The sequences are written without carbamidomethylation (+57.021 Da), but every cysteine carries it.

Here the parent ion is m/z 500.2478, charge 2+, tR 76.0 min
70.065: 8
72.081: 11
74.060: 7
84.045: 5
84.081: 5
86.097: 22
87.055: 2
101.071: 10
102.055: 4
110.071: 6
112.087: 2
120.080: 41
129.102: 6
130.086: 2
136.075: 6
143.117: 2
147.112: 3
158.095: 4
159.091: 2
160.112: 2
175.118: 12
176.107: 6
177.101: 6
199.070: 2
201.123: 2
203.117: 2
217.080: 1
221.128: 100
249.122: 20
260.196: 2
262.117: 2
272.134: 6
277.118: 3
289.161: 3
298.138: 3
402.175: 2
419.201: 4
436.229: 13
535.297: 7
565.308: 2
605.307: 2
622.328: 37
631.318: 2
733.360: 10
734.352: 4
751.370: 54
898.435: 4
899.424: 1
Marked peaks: immonium V = 72.081 | a1 = 74.060 | immonium E-H2O = 84.045 | immonium N = 87.055 | immonium E = 102.055 | immonium R-NH3 = 112.087 | immonium F = 120.080 | y1 = 175.118 | int. ES-H2O = 199.070 | int. ES = 217.080 | a2 = 221.128 | b2 = 249.122 | int. FN = 262.117 | y2-NH3 = 272.134 | int. FE = 277.118 | y2 = 289.161 | y3-NH3 = 419.201 | y3 = 436.229 | y4 = 535.297 | y5-NH3 = 605.307 | y5 = 622.328 | y6-H2O = 733.360 | y6 = 751.370 | y7 = 898.435
Proposed sequence: TFESVFNR, probability 99%
Monoisotopic mass: 998.4821 Da
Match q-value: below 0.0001
Protein: PrlC (MEDL_1095, A0A8S3PS05)
Organism: Mytilus edulis
Observed mass: 998.481 Da
Stretches of unproven order: none

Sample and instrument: The sample derives from Mytilus edulis. Sample details: material: digestive gland mitochondria; extract: phosphoprotein enrichment; treatment: hypoxia-reoxygenation (10 min anoxia, 15 min reoxygenation). Cleaved with trypsin. The peptides were measured on Q Exactive.